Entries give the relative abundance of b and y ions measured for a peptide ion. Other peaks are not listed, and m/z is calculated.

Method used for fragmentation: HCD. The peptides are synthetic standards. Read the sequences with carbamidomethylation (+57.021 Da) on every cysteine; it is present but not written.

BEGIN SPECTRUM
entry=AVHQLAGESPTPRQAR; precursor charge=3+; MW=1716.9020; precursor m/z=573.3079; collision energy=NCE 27
m/z|rel_int|assignment
705.876|100.0|y13^2+
641.847|82.4|y12^2+
585.305|69.1|y11^2+
456.754|40.3|y8^2+
308.172|32.4|b3
549.786|27.0|y10^2+
436.230|22.1|b4
774.406|20.1|y14^2+
549.314|16.0|b5
620.352|8.1|b6
806.416|6.8|b8
175.119|5.4|y1
171.113|2.9|b2
413.238|2.0|y7^2+
772.402|1.7|b15^2+
677.373|1.4|b7
521.275|1.3|y9^2+
893.448|1.2|b9
END SPECTRUM

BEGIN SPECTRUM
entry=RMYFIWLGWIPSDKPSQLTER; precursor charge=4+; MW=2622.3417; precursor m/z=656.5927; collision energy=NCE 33
m/z|rel_int|assignment
629.325|100.0|y11^2+
830.437|36.2|y7
711.365|25.7|b5
1067.550|22.9|b8
897.444|20.4|b6
807.418|14.5|y14^2+
1257.643|12.3|y11
685.867|9.3|y12^2+
419.886|9.2|y11^3+
580.799|8.8|y10^2+
1253.629|8.1|b9
1010.528|6.7|b7
175.119|5.5|y1
958.532|5.3|y8
479.769|5.2|y8^2+
598.281|4.7|b4
537.283|3.9|y9^2+
778.907|3.9|y13^2+
733.384|3.9|y6
1160.591|3.8|y10
1160.601|3.8|b19^2+
863.960|3.8|y15^2+
449.226|3.2|b6^2+
405.209|2.7|y3
627.318|2.6|b9^2+
534.278|2.3|b8^2+
505.768|2.3|b7^2+
518.293|2.1|y4
415.722|2.0|y7^2+
END SPECTRUM

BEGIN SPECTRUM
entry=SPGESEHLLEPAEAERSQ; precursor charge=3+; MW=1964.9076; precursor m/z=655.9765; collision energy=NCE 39
m/z|rel_int|assignment
887.422|100.0|y8
590.289|51.7|y5
790.369|49.2|y7
719.332|46.8|y6
724.290|32.4|b7
362.648|24.9|b7^2+
185.092|21.2|b2
1016.464|19.0|y9
390.210|18.9|y3
1129.548|17.8|y10
519.252|12.2|y4
837.374|11.4|b8
444.215|11.0|y8^2+
371.156|10.0|b4
419.190|9.4|b8^2+
242.114|8.6|b3
587.231|8.2|b6
147.076|8.1|y1
1242.632|7.1|y11
234.108|4.4|y2
950.458|3.9|b9
1079.500|3.4|b10
458.188|1.3|b5
475.733|0.9|b9^2+
588.780|0.9|b11^2+
1379.691|0.7|y12
891.419|0.7|y16^2+
END SPECTRUM

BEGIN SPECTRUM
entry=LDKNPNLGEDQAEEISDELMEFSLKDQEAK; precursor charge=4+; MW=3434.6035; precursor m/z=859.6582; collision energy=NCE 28
m/z|rel_int|assignment
885.417|100.0|y15^2+
941.959|53.2|y16^2+
1006.480|51.7|y17^2+
1071.001|49.0|y18^2+
1106.520|37.2|y19^2+
471.256|27.7|b4
841.901|26.0|y14^2+
795.436|20.6|b7
648.315|15.9|b12^2+
682.352|13.9|b6
777.358|12.9|b14^2+
784.387|12.8|y13^2+
548.767|12.5|b10^2+
612.796|11.7|b11^2+
918.489|11.5|y8
712.836|10.9|b13^2+
719.866|9.8|y12^2+
229.118|9.7|b2
590.278|9.2|y5
1194.600|9.0|y10
1065.557|8.5|y9
1096.527|8.5|b10
218.150|8.4|y2
833.900|8.2|b15^2+
981.500|8.1|b9
357.213|8.1|b3
475.251|7.1|y4
1325.641|7.1|y11
989.125|6.9|y26^3+
1295.623|6.7|b12
147.113|6.2|y1
1321.095|6.1|y23^2+
1170.549|5.8|y20^2+
852.457|5.7|b8
1228.063|5.5|y21^2+
718.373|5.3|y6
491.254|5.2|b9^2+
533.282|5.1|y9^2+
663.324|4.7|y11^2+
341.680|3.1|b6^2+
347.193|3.1|y3
END SPECTRUM

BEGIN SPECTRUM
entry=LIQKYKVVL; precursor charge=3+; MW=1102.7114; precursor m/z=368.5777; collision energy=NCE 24
m/z|rel_int|assignment
495.821|100.0|y8^2+
132.102|53.5|y1
439.279|29.6|y7^2+
749.492|28.9|y6
227.175|26.1|b2
486.816|23.5|b8^2+
231.170|14.3|y2
437.281|13.9|b7^2+
621.397|13.7|y5
873.556|8.3|b7
355.234|6.0|b3
458.334|5.5|y4
646.392|4.4|b5
774.487|3.4|b6
877.551|3.1|y7
375.250|3.0|y6^2+
END SPECTRUM

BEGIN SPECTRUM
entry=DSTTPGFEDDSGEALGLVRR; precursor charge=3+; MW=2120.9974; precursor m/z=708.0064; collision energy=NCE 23
m/z|rel_int|assignment
859.429|100.0|y16^2+
909.953|7.1|y17^2+
405.162|6.8|b4
810.902|4.9|y15^2+
708.857|3.8|y13^2+
960.477|3.1|y18^2+
203.066|2.0|b2
304.114|1.7|b3
782.392|1.6|y14^2+
644.336|1.2|y12^2+
586.823|1.0|y11^2+
529.309|0.8|y10^2+
1057.611|0.4|y10
706.304|0.4|b7
559.236|0.2|b6
502.214|0.2|b5
175.119|0.2|y1
END SPECTRUM

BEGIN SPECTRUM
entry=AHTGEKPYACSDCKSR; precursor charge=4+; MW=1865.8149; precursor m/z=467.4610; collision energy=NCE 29
m/z|rel_int|assignment
275.642|100.0|y4^2+
553.580|63.8|y14^3+
209.103|53.5|b2
622.263|46.8|y10^2+
415.178|38.0|y10^3+
390.246|18.0|y3
310.151|14.4|b3
659.280|14.1|b12^2+
550.277|14.0|y4
573.737|13.4|y9^2+
262.151|11.4|y2
519.898|11.1|y13^3+
496.215|10.6|b5
912.366|9.7|y7
376.671|8.2|y6^2+
333.155|8.0|y5^2+
752.336|7.8|y6
983.403|7.7|y8
493.199|7.4|b13^3+
195.627|7.1|y3^2+
175.119|6.0|y1
END SPECTRUM

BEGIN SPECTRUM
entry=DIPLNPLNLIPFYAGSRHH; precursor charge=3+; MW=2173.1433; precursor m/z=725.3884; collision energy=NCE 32
m/z|rel_int|assignment
1071.512|100.0|y9
156.077|95.1|y1
811.434|46.6|y14^2+
536.260|42.9|y9^2+
536.269|42.9|y4
649.344|41.4|y11^2+
868.455|24.6|y15^2+
924.997|18.0|y16^2+
229.118|17.8|b2
973.523|15.4|y17^2+
593.290|14.0|y5
326.171|13.4|b3
1184.596|13.2|y10
END SPECTRUM

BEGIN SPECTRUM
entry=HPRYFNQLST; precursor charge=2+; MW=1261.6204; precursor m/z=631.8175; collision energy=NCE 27
m/z|rel_int|assignment
472.230|100.0|b7^2+
528.772|73.4|b8^2+
572.288|60.5|b9^2+
1125.569|35.4|y9
943.453|25.9|b7
563.288|25.8|y9^2+
1056.537|15.3|b8
207.098|14.1|y2
1028.516|10.8|y8
815.395|9.1|b6
235.119|8.0|b2
120.066|4.2|y1
701.352|4.2|b5
554.283|3.6|b4
408.201|3.2|b6^2+
320.182|2.7|y3
END SPECTRUM

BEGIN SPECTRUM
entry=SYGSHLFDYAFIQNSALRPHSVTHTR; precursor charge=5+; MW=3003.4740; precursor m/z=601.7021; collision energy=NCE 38
m/z|rel_int|assignment
738.395|100.0|y13^2+
802.424|86.8|y14^2+
681.373|51.7|y12^2+
602.339|46.9|y10^2+
175.119|36.8|y1
934.485|33.3|y8
907.394|29.8|b8
637.857|29.5|y11^2+
858.966|24.4|y15^2+
251.103|21.0|b2
514.273|20.0|y4
700.374|15.8|y6
645.299|15.4|b6
532.215|12.6|b5
792.367|12.2|b7
413.226|10.4|y3
1141.495|10.4|b10
1070.458|10.3|b9
545.797|9.6|y9^2+
613.342|9.0|y5
276.167|8.0|y2
467.746|7.1|y8^2+
932.500|6.8|y16^2+
535.285|3.9|y14^3+
396.687|3.8|b7^2+
837.433|3.6|y7
257.640|2.7|y4^2+
350.690|2.5|y6^2+
723.357|2.3|b19^3+
419.220|2.1|y7^2+
454.585|1.9|y12^3+
308.124|1.6|b3
END SPECTRUM

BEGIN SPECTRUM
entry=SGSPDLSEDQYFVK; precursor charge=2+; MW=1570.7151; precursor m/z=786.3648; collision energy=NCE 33
m/z|rel_int|assignment
1015.473|100.0|y8
670.822|71.9|y11^2+
1128.557|44.4|y9
1243.584|36.4|y10
393.250|34.7|y3
147.113|34.5|y1
928.441|32.0|y7
246.181|26.0|y2
799.398|23.9|y6
145.061|22.7|b2
684.372|22.7|y5
232.093|22.5|b3
556.313|21.0|y4
1340.637|20.0|y11
444.173|8.3|b5
714.338|5.4|y12^2+
329.146|2.7|b4
564.782|1.6|y9^2+
644.289|1.4|b7
773.331|1.0|b8
1427.669|0.6|y12
622.296|0.5|y10^2+
END SPECTRUM

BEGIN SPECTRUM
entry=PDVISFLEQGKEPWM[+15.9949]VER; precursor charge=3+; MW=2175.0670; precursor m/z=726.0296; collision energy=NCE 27
m/z|rel_int|assignment
876.425|100.0|y14^2+
312.155|77.6|b3
213.087|71.4|b2
932.967|60.1|y15^2+
833.397|46.2|y6
982.501|44.6|y16^2+
1040.014|27.9|y17^2+
832.909|25.6|y13^2+
425.239|18.6|b4
759.375|17.9|y12^2+
901.467|15.0|b8
962.440|13.6|y7
702.832|11.9|y11^2+
417.202|9.3|y6^2+
672.346|9.2|b12^2+
638.311|8.3|y10^2+
574.282|6.4|y9^2+
512.271|6.2|b5
175.119|6.1|y1
1147.556|5.3|y9
659.340|5.2|b6
772.424|4.4|b7
403.230|3.1|y3
736.345|2.8|y5
545.771|2.6|y8^2+
1275.615|2.5|y10
550.265|2.2|y4
1029.525|2.1|b9
1090.535|1.9|y8
304.162|1.9|y2
1404.658|1.8|y11
1343.684|1.4|b12
1214.642|1.2|b11
481.724|0.7|y7^2+
1086.547|0.6|b10
368.676|0.6|y5^2+
720.872|0.6|b13^2+
1517.742|0.5|y12
END SPECTRUM

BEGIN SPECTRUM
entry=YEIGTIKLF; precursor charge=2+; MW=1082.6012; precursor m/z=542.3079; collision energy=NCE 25
m/z|rel_int|assignment
293.113|100.0|b2
791.503|77.1|y7
678.419|53.9|y6
406.197|10.3|b3
407.265|9.7|y3
166.086|9.3|y1
920.545|8.3|y8
918.529|8.0|b8
621.397|8.0|y5
279.170|7.4|y2
396.255|6.0|y7^2+
520.349|6.0|y4
677.350|3.2|b6
805.445|3.1|b7
564.266|2.1|b5
463.219|1.9|b4
459.768|1.7|b8^2+
460.776|0.8|y8^2+
403.226|0.6|b7^2+
311.202|0.4|y5^2+
END SPECTRUM

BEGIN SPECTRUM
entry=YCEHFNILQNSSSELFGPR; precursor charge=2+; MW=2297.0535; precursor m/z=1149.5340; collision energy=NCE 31
m/z|rel_int|assignment
1334.670|100.0|y12
1221.586|63.6|y11
1561.797|61.7|y14
1093.527|53.9|y10
851.314|50.0|b6
964.398|49.5|b7
590.203|49.0|b4
737.271|42.3|b5
1708.865|34.9|y15
979.484|30.8|y9
923.466|30.2|y16^2+
1077.482|26.9|b8
1447.754|25.9|y13
329.193|24.0|y3
589.346|19.8|y5
1205.541|16.3|b9
476.262|14.4|y4
892.452|13.4|y8
453.144|12.2|b3
324.101|10.5|b2
272.172|8.4|y2
1068.002|8.2|y18^2+
175.119|7.9|y1
805.420|7.8|y7
987.987|6.2|y17^2+
1319.584|6.0|b10
718.388|5.2|y6
1493.648|2.8|b12
END SPECTRUM